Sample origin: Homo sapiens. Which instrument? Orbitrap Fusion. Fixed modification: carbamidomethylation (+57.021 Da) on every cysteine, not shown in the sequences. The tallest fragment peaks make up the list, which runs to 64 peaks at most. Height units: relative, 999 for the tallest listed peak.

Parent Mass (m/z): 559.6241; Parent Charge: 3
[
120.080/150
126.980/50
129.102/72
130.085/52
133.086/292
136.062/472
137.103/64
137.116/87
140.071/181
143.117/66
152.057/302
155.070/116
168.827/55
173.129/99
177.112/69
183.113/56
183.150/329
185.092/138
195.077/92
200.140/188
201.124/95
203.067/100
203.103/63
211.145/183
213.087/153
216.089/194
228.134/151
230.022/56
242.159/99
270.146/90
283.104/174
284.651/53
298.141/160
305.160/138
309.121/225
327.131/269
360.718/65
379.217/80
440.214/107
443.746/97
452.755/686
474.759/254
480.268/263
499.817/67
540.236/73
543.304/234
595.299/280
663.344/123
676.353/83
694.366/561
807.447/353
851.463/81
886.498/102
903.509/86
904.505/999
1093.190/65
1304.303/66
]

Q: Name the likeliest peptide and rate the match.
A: ETNLDSLPLVDTHSK[Label:13C(6)15N(2)] (firm)

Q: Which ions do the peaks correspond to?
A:
m/z 904.505: y8
m/z 452.755: y8++
m/z 694.366: y6
m/z 807.447: y7
m/z 183.150: int. LP-CO
m/z 595.299: y5
m/z 327.131: b3-H2O
m/z 480.268: y4
m/z 200.140: int. NL-CO
m/z 211.145: int. LP
m/z 213.087: b2-H2O
m/z 228.134: int. NL
m/z 663.344: int. PLVDTH
m/z 440.214: b4-H2O
m/z 886.498: y8-H2O
m/z 203.067: int. DS
m/z 173.129: int. SL-CO
m/z 242.159: y2
m/z 443.746: y8-H2O++
m/z 201.124: int. SL
m/z 137.116: y1-H2O
m/z 676.353: y6-H2O
m/z 379.217: y3
m/z 203.103: a2
m/z 183.113: int. SL-H2O

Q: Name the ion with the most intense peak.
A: m/z 904.505 is assigned as y8, that is, the last 8 residues (PLVDTHSK), charge 1+.

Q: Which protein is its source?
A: Vimentin (VIM, P08670), residues 425 to 439.